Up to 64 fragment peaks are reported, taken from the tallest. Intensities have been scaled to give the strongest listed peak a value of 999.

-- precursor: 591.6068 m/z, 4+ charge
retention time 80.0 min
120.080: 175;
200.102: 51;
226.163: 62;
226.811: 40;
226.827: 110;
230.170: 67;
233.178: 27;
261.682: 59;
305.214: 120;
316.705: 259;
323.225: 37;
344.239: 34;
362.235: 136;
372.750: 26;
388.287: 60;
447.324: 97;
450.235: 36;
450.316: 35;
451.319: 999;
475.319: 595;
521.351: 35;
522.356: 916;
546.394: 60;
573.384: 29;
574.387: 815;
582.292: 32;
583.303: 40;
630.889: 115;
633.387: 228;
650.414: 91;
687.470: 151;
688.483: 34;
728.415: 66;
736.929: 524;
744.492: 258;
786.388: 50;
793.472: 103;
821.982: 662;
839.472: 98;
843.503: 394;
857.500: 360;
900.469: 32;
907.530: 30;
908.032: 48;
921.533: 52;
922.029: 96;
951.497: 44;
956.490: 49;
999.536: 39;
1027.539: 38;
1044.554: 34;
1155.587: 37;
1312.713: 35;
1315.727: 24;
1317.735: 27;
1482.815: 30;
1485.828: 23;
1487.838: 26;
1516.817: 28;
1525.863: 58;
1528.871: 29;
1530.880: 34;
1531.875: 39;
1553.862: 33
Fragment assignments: y1 451.319, y1 2+ 226.163, y2 522.356, y2 2+ 261.682, y3 650.414, b1 362.235, b2 475.319, b3 574.387, b4 687.470, b5 744.492, b9 2+ 630.889, b11 2+ 736.929, b12 2+ 793.472, b13 2+ 821.982, b14 2+ 857.500, b15 2+ 921.533, y3-NH3 633.387, b11-NH3 2+ 728.415, a2 447.324, a3 546.394, internal AQ 200.102, imm F 120.080, tag ion 305.214, b15 2+ iso1 922.029
Putative peptide: (tmtpro)-GIVLGFNVRPDLGAQAK(tmtpro)
Reliability: 60%
Also possible: (tmtpro)-GIVIGFNVRPDLGAQAK(tmtpro) [35%]
The I/L forms fit the peaks equally well.

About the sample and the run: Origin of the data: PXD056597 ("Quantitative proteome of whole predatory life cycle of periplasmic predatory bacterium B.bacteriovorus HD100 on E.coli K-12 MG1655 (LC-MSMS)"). Organism: Bdellovibrio bacteriovorus HD100. Recorded for this sample: strain: HD100 and K-12 MG1655; material: cell pellet; genotype: wild type; medium: Ca/HEPES buffer. Digestion was done with trypsin. MS/MS acquired on Orbitrap Fusion Lumos.